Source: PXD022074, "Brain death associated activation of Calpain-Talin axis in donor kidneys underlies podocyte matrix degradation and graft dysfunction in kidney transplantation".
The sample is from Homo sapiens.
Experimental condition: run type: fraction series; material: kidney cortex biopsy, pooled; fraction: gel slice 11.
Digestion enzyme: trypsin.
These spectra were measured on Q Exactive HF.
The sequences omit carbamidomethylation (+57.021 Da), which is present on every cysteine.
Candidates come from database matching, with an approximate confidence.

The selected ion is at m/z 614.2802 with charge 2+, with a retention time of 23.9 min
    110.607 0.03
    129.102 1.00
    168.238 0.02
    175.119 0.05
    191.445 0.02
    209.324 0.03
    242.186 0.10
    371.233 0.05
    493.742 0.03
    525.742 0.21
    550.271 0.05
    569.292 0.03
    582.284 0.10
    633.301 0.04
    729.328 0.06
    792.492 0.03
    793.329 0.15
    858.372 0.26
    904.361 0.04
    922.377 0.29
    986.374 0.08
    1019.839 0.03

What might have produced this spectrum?
LKECM(+15.99)DM(+15.99)LR, secure, 98%

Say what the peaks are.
[(922.377, "y7-CH4SO"), (793.329, "b6"), (582.284, "precursor-CH4SO^2"), (242.186, "b2"), (986.374, "y7"), (729.328, "b6-CH4SO"), (175.119, "y1"), (550.271, "y4"), (371.233, "b3"), (633.301, "y5-CH4SO")]